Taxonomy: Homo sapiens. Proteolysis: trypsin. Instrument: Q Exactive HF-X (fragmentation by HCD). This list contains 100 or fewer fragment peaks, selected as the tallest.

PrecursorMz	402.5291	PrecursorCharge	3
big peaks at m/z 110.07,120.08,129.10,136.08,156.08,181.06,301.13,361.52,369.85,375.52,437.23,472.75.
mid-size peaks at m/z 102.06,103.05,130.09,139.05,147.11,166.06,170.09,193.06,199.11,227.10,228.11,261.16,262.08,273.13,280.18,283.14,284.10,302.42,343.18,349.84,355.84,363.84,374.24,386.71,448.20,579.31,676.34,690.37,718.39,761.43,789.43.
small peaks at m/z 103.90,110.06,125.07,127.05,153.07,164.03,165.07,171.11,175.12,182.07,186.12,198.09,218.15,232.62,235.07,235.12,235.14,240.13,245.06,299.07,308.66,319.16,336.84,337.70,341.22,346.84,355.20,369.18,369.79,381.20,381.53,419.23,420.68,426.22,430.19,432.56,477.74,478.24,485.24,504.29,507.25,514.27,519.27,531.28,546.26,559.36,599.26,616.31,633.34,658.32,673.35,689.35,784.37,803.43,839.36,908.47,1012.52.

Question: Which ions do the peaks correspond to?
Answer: 110.07 is immonium H, 136.08 is immonium Y, 156.08 is y1, 198.09 is b2-CH4SO, 245.06 is b2-NH3, 262.08 is b2, 308.66 is y5²⁺, 381.20 is parent-CH4SO³⁺, 381.53 is parent-CH4SO³⁺ iso1, 386.71 is y6²⁺, 437.23 is y7²⁺, 472.75 is y8²⁺, 514.27 is y9-CH4SO²⁺, 546.26 is y9²⁺, 616.31 is y5

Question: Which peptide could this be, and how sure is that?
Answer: NM[Oxidation]ATRPYSIH
Match confidence: confident, 99%
Could also be: nothing close